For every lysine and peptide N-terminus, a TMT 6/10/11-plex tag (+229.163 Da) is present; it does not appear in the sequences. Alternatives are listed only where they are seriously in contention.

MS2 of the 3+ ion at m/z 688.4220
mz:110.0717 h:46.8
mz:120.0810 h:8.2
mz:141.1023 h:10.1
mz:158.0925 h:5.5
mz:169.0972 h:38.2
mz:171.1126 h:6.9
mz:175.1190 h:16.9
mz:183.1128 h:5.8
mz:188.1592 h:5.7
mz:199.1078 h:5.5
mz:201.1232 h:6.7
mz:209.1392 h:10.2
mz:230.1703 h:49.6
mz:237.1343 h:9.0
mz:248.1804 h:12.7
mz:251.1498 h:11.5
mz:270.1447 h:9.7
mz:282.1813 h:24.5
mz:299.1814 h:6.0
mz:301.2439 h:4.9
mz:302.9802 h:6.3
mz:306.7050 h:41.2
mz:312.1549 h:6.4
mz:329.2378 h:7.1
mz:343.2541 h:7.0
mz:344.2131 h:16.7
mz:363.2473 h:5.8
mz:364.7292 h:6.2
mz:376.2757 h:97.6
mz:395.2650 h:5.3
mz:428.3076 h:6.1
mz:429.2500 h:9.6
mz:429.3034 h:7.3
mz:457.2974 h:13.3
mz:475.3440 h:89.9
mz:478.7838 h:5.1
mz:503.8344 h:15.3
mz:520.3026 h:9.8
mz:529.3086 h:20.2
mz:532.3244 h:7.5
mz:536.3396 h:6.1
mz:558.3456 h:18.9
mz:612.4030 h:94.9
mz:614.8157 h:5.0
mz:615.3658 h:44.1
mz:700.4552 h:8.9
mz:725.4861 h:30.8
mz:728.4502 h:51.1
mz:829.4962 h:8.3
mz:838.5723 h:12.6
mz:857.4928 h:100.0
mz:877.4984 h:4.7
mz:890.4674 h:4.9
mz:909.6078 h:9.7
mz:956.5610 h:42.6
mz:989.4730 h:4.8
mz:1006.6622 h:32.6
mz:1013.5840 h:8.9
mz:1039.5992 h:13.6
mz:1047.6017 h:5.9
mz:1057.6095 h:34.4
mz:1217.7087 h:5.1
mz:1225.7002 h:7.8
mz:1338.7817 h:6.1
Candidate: NLTGLEVTPALLHVK
Confidence: 99%
Calculated monoisotopic mass: 2062.2556 Da
Error: -5.5 ppm
Explained intensity: 85%
Protein: Nebulin (NEB, F6U1P4)
Location: 7161-7175
Observed mass: 2062.244 Da
Interpreted peaks:
376.2757  y1
475.3440  y2
612.4030  y3
306.7050  y3(2+)
725.4861  y4
363.2473  y4(2+)
838.5723  y5
909.6078  y6
1006.6622  y7
503.8344  y7(2+)
344.2131  b1
457.2974  b2
558.3456  b3
615.3658  b4
728.4502  b5
857.4928  b6
956.5610  b7
1057.6095  b8
1225.7002  b10
1338.7817  b11
1039.5992  b8-H2O
429.3034  a2
700.4552  a5
829.4962  a6
141.1023  int(PA-CO)
169.0972  int(PA)
171.1126  int(GL)
183.1128  int(VT-H2O)
199.1078  int(TP)
201.1232  int(VT)
209.1392  int(HV-CO)
237.1343  int(HV)
251.1498  int(LH)
270.1447  int(TPA)
282.1813  int(PAL)
395.2650  int(PALL)
532.3244  int(PALLH)
110.0717  imm. H
230.1703  cleaved tag

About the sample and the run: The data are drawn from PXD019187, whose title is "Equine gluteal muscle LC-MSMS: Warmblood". Organism of origin: Equus caballus. Conditions of this sample: strain: Warmblood; material: gluteus medius muscle; mixed groups: myofibrillar myopathy and control horses in one TMT10 set; extract: RIPA buffer protein extract, tryptic peptides. Protease for the digest: trypsin. The data come from Q Exactive HF.